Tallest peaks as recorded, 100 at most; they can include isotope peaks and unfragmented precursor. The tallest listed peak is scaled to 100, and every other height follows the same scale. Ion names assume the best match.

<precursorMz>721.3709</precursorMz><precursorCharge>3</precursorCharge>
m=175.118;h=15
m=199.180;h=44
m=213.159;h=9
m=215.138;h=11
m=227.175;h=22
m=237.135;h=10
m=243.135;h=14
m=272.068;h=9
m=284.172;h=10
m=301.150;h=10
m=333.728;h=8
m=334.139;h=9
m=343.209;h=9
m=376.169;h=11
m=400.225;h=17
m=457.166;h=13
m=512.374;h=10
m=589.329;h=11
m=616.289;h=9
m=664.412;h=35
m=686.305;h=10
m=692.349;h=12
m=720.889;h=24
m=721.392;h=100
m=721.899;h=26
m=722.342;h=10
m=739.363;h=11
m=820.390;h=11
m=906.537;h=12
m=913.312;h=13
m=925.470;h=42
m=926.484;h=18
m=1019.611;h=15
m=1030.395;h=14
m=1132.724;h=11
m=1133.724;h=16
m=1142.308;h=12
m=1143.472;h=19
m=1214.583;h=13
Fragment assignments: y2 +HK = 284.17 | y6 = 664.41 | y8 +EL = 906.54 | y9 +L = 1019.61 | y10 +L = 1132.72 | b10 = 1030.40 | b11 +L = 1143.47 | b9-18 = 913.31 | b9-18^2+ = 457.17 | int(NSV) = 301.15
Proposed sequence: SSHC[+57.0215]GSNNSVLLELPIGLHK
Conf.: very likely
Not ruled out: nothing close
Mods: carbamidomethylation on C4 | Mass error: -1.9 ppm | Bonds covered: 5 of 19 | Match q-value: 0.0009 | Protein's organism: Homo sapiens | Neutral mass: 2161.091 Da | Order taken from the database: S1-V10, E13-L14, P15-L18, H19-K20

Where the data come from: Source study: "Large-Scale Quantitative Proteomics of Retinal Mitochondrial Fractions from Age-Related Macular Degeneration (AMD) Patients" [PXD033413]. Sample species: Homo sapiens. Sample conditions: material: retinal pigment epithelium, organelle-enriched fraction; clinical group: no AMD (Minnesota Grading System stage 1). Enzyme used for proteolysis: trypsin. The spectra were recorded on Orbitrap Fusion Lumos.